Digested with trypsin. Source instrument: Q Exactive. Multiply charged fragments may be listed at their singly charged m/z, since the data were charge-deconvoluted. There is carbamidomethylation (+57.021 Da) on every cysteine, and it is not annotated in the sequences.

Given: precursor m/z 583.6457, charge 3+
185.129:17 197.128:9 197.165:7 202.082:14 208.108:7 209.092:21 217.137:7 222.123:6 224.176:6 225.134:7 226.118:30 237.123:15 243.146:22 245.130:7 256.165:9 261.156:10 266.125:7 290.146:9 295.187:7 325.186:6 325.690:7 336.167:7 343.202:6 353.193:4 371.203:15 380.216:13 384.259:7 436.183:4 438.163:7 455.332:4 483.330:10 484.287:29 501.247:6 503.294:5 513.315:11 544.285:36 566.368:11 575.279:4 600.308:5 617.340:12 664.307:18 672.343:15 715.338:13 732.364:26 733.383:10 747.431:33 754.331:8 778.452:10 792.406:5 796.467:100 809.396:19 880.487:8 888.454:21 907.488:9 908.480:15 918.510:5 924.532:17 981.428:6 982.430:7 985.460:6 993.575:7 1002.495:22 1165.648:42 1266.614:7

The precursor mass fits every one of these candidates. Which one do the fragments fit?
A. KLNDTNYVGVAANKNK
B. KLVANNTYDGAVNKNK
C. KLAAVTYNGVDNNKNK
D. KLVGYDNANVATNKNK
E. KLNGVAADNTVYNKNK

Result: C, KLAAVTYNGVDNNKNK.

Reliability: 99%
Assigned peaks: y2 = 261.156, y4 = 503.294, y5 = 617.340, y6 = 732.364, y8 = 888.454, y9 = 1002.495, y11 = 1266.614, b4 = 384.259, b5 = 483.330, b7 = 747.431, b9 = 918.510, y2-H2O = 243.146, y5-NH3 = 600.308, y6-NH3 = 715.338, y9-NH3 = 985.460, b2-H2O = 224.176, b6-H2O = 566.368, b13-NH3^2+ = 672.343, a5 = 455.332, int. LAA = 256.165, int. TYNG = 436.183